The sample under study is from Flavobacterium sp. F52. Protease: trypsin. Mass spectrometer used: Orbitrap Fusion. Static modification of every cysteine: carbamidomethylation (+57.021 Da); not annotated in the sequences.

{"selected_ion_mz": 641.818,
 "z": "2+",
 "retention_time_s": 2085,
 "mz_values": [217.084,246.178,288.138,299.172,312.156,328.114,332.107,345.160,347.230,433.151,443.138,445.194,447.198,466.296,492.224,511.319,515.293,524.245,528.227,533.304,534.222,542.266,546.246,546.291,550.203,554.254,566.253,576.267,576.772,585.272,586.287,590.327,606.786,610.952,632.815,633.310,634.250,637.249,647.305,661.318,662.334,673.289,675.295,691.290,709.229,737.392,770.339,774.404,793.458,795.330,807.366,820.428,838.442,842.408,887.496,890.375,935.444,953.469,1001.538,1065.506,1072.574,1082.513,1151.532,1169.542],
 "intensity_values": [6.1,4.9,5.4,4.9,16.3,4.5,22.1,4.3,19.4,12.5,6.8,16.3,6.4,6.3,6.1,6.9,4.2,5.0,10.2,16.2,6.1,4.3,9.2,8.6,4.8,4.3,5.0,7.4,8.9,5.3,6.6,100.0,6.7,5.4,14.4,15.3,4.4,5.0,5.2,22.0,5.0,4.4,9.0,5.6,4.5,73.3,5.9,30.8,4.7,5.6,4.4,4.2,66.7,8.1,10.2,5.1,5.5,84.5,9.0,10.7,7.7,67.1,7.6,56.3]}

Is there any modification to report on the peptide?
No, nothing to report.

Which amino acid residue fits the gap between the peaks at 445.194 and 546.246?
The observed gap, 101.052, agrees with the residue mass of threonine (T), 101.048.

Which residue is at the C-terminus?
That is lysine (K).

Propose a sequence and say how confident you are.
LSEDTFGWTVK (99%)

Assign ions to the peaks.
* 246.178 = y2
* 312.156 = b3-H2O
* 332.107 = int(SED)
* 347.230 = y3
* 445.194 = b4
* 492.224 = int(TFGW)
* 515.293 = y4-H2O
* 528.227 = b5-H2O
* 533.304 = y4
* 546.246 = b5
* 576.267 = y10-H2O++
* 576.772 = y10-NH3++
* 585.272 = y10++
* 590.327 = y5
* 632.815 = prec-H2O++
* 633.310 = prec-NH3++
* 675.295 = b6-H2O
* 737.392 = y6
* 820.428 = y7-H2O
* 838.442 = y7
* 935.444 = y8-H2O
* 953.469 = y8
* 1065.506 = y9-NH3
* 1082.513 = y9
* 1151.532 = y10-H2O
* 1169.542 = y10

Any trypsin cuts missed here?
None were missed.

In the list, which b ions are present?
b4 and b5.

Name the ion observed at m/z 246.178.
At m/z 246.178: y2, corresponding to the last 2 residues (VK), charge 1+.

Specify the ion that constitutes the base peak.
At m/z 590.327: y5, corresponding to the last 5 residues (GWTVK), charge 1+.